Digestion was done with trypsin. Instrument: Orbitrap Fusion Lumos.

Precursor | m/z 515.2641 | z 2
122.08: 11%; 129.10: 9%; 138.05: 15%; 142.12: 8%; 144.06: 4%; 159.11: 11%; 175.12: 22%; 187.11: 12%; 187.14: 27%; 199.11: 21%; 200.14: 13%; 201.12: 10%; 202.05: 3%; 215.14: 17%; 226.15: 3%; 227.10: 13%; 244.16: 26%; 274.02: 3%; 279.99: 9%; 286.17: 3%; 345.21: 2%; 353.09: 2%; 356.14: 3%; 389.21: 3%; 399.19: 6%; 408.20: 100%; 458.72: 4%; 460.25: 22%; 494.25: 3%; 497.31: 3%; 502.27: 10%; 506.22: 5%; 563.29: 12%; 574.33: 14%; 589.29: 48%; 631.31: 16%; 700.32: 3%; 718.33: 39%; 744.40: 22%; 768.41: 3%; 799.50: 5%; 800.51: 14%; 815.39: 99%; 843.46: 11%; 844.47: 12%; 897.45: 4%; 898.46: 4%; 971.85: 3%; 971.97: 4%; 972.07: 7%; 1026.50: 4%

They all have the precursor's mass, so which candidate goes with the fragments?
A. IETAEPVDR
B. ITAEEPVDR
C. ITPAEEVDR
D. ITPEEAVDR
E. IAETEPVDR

D, that is, ITPEEAVDR. Number of matched b and y ions: 3 for A, 7 for B, 7 for C, 9 for D and 3 for E.

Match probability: 99%
Assignments: y1+ = 175.12 | y3+ = 389.21 | y4+ = 460.25 | y5+ = 589.29 | y6+ = 718.33 | y7+ = 815.39 | y7++ = 408.20 | y8++ = 458.72 | b2+ = 215.14 | y6-H2O+ = 700.32 | y7-H2O++ = 399.19 | a2+ = 187.14 | int. TP = 199.11 | int. PE = 227.10 | int. PEE = 356.14